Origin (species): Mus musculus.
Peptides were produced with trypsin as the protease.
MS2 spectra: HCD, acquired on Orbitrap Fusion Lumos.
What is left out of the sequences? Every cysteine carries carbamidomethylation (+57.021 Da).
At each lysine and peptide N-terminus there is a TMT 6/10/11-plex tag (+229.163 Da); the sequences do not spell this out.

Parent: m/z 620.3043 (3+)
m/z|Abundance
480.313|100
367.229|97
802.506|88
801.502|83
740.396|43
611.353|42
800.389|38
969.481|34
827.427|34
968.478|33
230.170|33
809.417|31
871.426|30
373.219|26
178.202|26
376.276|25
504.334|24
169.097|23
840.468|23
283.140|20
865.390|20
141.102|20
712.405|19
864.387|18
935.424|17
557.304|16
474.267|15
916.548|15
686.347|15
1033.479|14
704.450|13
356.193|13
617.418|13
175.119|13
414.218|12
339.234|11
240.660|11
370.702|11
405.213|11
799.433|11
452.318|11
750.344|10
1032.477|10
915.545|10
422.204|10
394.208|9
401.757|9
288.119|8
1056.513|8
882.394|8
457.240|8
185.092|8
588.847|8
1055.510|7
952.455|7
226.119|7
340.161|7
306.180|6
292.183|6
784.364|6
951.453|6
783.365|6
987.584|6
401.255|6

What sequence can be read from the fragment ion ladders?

A neutral mass of 1857.891 Da follows from the precursor at m/z 620.3043 with charge 3+.

y fragments, read from the C-terminus, starting with one water and one proton (19.018):
y1 175.119: +156.101 = R
y3 373.219: +198.100 = a gap (could be P + T, in either order)
y4 474.267: +101.048 = T
y6 750.344: +276.077 = a gap (could be E + M(+15.99), in either order)
y7 864.387: +114.043 = N
y8 935.424: +71.037 = A
y9 1032.477: +97.053 = P
Mass difference, last y ion to MH+: 826.42 = residues left unassigned

Reading the b ions from the N-terminus, with a proton (1.007) as the start:
b1 367.229: +366.222 = H with the terminal +229.16
b2 480.313: +113.084 = L/I
b3 611.353: +131.040 = M
b4 740.396: +129.043 = E
b5 827.427: +87.031 = S

From these steps alone: HLMESPAN[276.077]T[198.100]R. L is written for L/I.

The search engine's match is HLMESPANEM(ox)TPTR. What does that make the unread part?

276.077 Da is EM(ox), whose residues add up to 276.078.
198.100 Da is PT, whose residues add up to 198.100.
Calculated mass 1857.892 Da; observed 1857.891 Da.

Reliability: firm, 99%
Matched peaks:
175.119  y1
373.219  y3
474.267  y4
750.344  y6
864.387  y7
935.424  y8
1032.477  y9
367.229  b1
480.313  b2
240.660  b2(2+)
611.353  b3
306.180  b3(2+)
740.396  b4
370.702  b4(2+)
827.427  b5
414.218  b5(2+)
356.193  y3-NH3
457.240  y4-NH3
557.304  y5-CH4SO
686.347  y6-CH4SO
800.389  y7-CH4SO
871.426  y8-CH4SO
968.478  y9-CH4SO
1055.510  y10-CH4SO
809.417  b5-H2O
405.213  b5-H2O(2+)
783.365  b12-H2O(2+)
339.234  a1
452.318  a2
712.405  a4
799.433  a5
141.102  PA-CO internal
169.097  PA internal
185.092  SP internal
283.140  PAN internal
230.170  whole tag
865.390  y7 iso1
969.481  y9-CH4SO iso1
1056.513  y10-CH4SO iso1